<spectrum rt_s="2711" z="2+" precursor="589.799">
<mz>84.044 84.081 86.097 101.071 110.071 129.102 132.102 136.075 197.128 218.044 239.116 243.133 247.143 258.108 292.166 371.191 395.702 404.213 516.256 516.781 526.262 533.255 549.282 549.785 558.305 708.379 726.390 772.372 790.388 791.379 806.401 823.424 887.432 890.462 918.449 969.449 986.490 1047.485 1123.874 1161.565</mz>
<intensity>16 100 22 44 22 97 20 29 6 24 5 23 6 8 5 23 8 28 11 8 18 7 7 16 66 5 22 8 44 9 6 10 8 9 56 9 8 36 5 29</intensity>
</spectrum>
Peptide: KYM(ox)LTHQEL
ID confidence: 0.99
Next best: none found
Intensity explained: 58%
Cleavages seen: 5 of 8
Protein: Kinesin-like protein KIF23 (KIF23, Q02241)
Taxon: Homo sapiens
Neutral mass: 1177.583 Da
Order not fixed by the main ion series: K1-Y2, M3-T5
Assignments: 84.044 imm E-H2O, 84.081 imm K-NH3, 86.097 imm L/I, 101.071 imm Q, 110.071 imm H, 132.102 y1, 136.075 imm Y, 243.133 y2-H2O, 292.166 b2, 371.191 y3-H2O, 395.702 b6(2+), 526.262 y4, 726.390 b6-CH4SO, 772.372 b6-H2O, 790.388 b6, 887.432 y7, 918.449 b7, 986.490 y8-CH4SO, 1047.485 b8

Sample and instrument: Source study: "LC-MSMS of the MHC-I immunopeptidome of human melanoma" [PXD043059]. Taxonomy: Homo sapiens. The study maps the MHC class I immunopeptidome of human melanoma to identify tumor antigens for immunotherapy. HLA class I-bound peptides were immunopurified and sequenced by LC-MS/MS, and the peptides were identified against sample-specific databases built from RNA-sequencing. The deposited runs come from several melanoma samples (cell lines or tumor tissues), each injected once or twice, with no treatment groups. The sample: extract: MHC class I immunoprecipitated peptides. Protease: none. Mass spectrometer: orbitrap.